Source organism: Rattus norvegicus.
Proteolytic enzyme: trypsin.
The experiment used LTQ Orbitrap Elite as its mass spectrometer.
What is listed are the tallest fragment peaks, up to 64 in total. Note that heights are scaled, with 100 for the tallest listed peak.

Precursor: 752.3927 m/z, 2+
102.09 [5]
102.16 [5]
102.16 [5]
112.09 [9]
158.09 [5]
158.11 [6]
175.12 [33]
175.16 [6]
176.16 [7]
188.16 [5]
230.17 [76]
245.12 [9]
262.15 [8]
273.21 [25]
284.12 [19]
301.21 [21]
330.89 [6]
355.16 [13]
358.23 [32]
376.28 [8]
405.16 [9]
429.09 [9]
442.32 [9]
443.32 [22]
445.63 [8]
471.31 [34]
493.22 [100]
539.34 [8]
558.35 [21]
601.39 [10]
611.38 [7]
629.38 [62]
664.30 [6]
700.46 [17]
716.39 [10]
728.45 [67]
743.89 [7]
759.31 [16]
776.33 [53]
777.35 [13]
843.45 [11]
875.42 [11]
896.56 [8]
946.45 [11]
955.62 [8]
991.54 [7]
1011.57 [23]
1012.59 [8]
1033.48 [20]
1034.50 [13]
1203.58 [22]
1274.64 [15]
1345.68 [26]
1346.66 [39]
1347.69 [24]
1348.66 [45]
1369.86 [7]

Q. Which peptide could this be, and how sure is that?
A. [TMT6plex]-AGLSAVPADAC[Carbamidomethyl]SR - firm

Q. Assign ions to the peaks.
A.
* 175.12 = y1
* 262.15 = y2
* 493.22 = y4
* 776.33 = y7
* 1033.48 = y10
* 1203.58 = y12
* 301.21 = b1
* 358.23 = b2
* 471.31 = b3
* 558.35 = b4
* 629.38 = b5
* 728.45 = b6
* 1011.57 = b9
* 158.09 = y1-NH3
* 245.12 = y2-NH3
* 405.16 = y3-NH3
* 759.31 = y7-NH3
* 611.38 = b5-H2O
* 273.21 = a1
* 443.32 = a3
* 700.46 = a6
* 284.12 = internal PAD
* 355.16 = internal PADA
* 112.09 = immonium R-NH3
* 230.17 = whole tag

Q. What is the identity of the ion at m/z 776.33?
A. That peak, m/z 776.33, is y7: the last 7 residues (PADACSR), charge 1+.

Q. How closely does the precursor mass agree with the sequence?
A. Compared with the calculated m/z (752.3930), the error amounts to -0.4 ppm.